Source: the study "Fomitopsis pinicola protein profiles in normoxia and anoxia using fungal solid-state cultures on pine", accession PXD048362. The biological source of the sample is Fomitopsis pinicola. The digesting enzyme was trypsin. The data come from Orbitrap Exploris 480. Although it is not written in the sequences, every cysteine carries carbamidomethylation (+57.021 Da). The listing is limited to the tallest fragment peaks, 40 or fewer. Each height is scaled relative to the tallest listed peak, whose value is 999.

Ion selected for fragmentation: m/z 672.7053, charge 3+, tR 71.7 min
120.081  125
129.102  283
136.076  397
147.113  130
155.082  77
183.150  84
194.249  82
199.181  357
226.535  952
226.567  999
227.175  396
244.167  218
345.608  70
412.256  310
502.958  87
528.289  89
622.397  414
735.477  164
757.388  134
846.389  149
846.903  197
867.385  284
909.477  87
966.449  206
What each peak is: 147.113: y1; 244.167: y2; 412.256: y4; 622.397: y6; 735.477: y7; 867.385: b8; 966.449: b9; 129.102: y1-H2O; 155.082: b2-H2O
Proposed peptide: ATLEHEDAVTTLLPLPAPK [90%]
Modifications: none
Formula: C91H150N22O29
Calculated monoisotopic mass: 2015.0939 Da
Precursor error: +0.1 ppm
Backbone bonds with an ion: 7 of 18